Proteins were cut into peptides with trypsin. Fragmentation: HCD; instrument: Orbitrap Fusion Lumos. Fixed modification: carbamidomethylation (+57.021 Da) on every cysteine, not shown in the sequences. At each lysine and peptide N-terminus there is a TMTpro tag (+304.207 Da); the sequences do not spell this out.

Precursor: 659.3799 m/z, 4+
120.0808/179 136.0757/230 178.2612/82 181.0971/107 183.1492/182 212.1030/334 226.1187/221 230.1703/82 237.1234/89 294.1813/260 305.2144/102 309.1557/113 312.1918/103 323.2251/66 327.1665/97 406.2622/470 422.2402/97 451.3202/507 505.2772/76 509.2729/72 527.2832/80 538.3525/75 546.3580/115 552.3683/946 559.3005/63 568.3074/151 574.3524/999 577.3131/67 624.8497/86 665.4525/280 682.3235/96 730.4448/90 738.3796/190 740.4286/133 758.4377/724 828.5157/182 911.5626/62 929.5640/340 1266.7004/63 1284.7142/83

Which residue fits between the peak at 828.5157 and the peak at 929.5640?
Gap 101.0483: threonine (T), residue mass 101.0477.

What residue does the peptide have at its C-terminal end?
It is lysine (K).

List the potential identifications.
TPAPSPQTSLPNPITYLTK
Conf.: 0.99

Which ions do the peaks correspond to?
136.08 immonium Y, 212.10 int. PN, 226.12 int. PQ, 294.18 int. PIT-H2O, 305.21 tag ion, 309.16 int. PNP, 312.19 int. PIT, 327.17 int. PQT, 406.26 b1, 422.24 int. LPNP, 451.32 y1, 527.28 int. PQTSL, 546.36 a3, 552.37 y2, 574.35 b3, 665.45 y3, 730.44 a5, 740.43 b5-H2O, 758.44 b5, 828.52 y4, 929.56 y5, 1266.70 b10-H2O, 1284.71 b10